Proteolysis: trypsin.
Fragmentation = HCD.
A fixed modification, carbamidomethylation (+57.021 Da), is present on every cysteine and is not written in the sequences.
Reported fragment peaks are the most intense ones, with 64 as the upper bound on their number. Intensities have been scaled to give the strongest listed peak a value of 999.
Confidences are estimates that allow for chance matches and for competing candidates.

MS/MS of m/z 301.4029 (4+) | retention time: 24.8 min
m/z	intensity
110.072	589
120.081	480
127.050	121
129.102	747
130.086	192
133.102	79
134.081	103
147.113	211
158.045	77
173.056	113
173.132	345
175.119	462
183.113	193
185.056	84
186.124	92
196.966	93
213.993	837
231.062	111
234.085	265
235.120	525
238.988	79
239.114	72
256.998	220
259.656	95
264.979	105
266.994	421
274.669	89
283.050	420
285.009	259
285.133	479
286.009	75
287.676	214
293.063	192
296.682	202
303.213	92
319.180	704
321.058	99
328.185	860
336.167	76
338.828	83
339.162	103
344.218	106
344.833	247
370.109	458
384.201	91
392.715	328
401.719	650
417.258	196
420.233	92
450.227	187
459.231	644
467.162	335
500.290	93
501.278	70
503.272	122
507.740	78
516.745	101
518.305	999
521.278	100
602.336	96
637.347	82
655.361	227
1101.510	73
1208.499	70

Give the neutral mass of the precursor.
A neutral mass of 1201.582 Da follows from (m/z − 1.00728) × 4.

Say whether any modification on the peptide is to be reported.
Yep: deamidation on N3.

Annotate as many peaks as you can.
{"110.07": "imm(H)", "120.08": "imm(F)", "173.06": "internal GN[Deamidated]", "175.12": "y1", "231.06": "internal N[Deamidated]D", "239.11": "internal HT", "259.66": "y4 2+", "285.13": "internal FH", "303.21": "y2", "319.18": "y5-H2O 2+", "328.19": "y5 2+", "344.83": "y8 3+", "392.72": "y6-H2O 2+", "401.72": "y6 2+", "417.26": "y3", "450.23": "y7-H2O 2+", "459.23": "y7 2+", "500.29": "y4-H2O", "501.28": "y4-NH3", "507.74": "y8-H2O 2+", "516.75": "y8 2+", "518.31": "y4", "637.35": "y5-H2O", "655.36": "y5"}

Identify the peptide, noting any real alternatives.
LGN[Deamidated]DFHTNKR - very strong